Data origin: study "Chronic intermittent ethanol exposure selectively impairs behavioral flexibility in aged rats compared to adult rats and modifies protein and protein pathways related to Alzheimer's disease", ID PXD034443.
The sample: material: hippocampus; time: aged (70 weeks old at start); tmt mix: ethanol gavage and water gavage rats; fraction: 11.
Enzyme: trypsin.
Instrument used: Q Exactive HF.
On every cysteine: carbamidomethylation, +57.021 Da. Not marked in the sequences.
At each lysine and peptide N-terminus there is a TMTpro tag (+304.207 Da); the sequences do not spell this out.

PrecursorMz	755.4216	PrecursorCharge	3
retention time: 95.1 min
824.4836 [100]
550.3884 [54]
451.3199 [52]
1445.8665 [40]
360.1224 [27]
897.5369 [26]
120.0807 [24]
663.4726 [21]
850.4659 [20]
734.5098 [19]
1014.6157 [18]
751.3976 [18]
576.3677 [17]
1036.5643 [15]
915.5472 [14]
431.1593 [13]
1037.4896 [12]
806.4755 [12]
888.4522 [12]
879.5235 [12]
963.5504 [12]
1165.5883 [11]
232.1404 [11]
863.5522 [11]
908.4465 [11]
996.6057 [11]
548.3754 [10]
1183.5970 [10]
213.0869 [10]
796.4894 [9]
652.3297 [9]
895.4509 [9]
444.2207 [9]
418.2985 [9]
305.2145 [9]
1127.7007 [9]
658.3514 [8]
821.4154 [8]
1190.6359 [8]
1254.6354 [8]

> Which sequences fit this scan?
TGLFTPDM[Oxidation]AFEAIVK (99%)

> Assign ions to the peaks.
824.48 b5; 550.39 y2; 451.32 y1; 360.12 PDM[Oxidation] internal; 120.08 imm. F; 663.47 y3; 734.51 y4; 576.37 b3; 1036.56 b7; 431.16 PDM[Oxidation]A internal; 806.48 b5-H2O; 1165.59 b8-H2O; 863.55 y5; 548.38 a3; 1183.60 b8; 213.09 PD internal; 796.49 a5; 305.21 whole tag; 1190.64 b9-CH4SO; 1254.64 b9

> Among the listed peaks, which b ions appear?
b3, b5, b7, b8 and b9.

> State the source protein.
Dynamin-3 (Dnm3, Q08877), residues 400 to 414 (other genes whose proteins hold it: 1).

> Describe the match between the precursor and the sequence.
With a calculated m/z of 755.4213, the error comes to +0.5 ppm.

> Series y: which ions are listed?
y1, y2, y3, y4 and y5.